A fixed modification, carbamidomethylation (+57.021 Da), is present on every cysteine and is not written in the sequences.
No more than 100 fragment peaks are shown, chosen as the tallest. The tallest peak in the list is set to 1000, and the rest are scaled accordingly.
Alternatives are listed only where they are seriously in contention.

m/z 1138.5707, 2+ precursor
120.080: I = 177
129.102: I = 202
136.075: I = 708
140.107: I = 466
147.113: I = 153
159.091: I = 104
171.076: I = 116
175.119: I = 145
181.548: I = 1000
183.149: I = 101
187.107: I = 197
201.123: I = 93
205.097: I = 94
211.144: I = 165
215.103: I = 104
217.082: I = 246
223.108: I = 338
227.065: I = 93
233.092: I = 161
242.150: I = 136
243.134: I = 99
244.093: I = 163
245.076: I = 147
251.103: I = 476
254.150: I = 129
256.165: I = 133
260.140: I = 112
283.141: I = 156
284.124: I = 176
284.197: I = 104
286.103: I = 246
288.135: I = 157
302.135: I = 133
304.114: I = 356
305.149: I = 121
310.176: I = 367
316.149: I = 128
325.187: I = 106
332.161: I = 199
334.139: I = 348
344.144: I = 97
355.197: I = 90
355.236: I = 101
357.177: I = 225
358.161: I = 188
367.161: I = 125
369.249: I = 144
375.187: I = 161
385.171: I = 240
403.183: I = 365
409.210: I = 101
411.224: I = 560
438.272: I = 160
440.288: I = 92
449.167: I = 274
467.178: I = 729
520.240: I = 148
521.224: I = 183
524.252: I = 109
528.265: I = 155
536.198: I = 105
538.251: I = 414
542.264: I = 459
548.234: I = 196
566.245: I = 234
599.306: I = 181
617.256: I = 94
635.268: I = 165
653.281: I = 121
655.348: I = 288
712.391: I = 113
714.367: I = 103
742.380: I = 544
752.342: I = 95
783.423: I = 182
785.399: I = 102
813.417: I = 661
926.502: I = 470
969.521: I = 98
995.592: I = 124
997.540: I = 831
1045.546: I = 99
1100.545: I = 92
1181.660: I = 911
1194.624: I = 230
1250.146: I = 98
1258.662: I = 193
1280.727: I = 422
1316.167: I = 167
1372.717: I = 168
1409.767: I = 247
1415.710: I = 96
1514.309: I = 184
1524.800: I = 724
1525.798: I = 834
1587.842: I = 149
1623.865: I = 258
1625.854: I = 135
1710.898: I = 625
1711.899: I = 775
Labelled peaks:
mz,ion
147.113,y1
310.176,y2
411.224,y3
542.264,y4
655.348,y5
742.380,y6
813.417,y7
926.502,y8
997.540,y9
1181.660,y10
1280.727,y11
1409.767,y12
1524.800,y13
1623.865,y14
1710.898,y15
251.103,b2
467.178,b4
566.245,b5
653.281,b6
752.342,b7
129.102,y1-H2O
524.252,y4-H2O
233.092,b2-H2O
334.139,b3-H2O
449.167,b4-H2O
548.234,b5-H2O
635.268,b6-H2O
223.108,a2
538.251,a5
187.107,VS internal
201.123,SL internal
215.103,DV internal
217.082,TD internal
227.065,DE-H2O internal
245.076,DE internal
256.165,K(+56.03)A internal
284.124,DVS-H2O internal
284.197,VK(+56.03) internal
286.103,STD-H2O internal
302.135,DVS internal
304.114,STD internal
316.149,TDV internal
332.161,SLM internal
344.144,VDE internal
355.236,VK(+56.03)A internal
369.249,K(+56.03)AL internal
403.183,STDV internal
440.288,K(+56.03)ALA internal
528.265,DEVK(+56.03) internal
136.075,imm(Y)
1525.798,y13 M+1
1711.899,y15 M+1
Candidates, best first:
1. YSTDVSVDEVK(+56.03)ALASLMTYK	90%
Modified residues: propionylation on K11 | Molecular formula: C101H162N22O35S | Precursor error: -1.1 ppm | Backbone bonds with an ion: 17 of 19 | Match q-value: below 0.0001 | Observed mass: 2275.127 Da

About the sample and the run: The study covers Escherichia coli and Homo sapiens. Conditions of this sample: strain: A549; material: cells; treatment: 4% formaldehyde fixation; dose: 1 mM labeling reagent; time: 30 min labeling; medium: Ham's F-12K with 10% FBS. Protease: trypsin. The spectra come from Orbitrap Eclipse, and fragmentation was by HCD.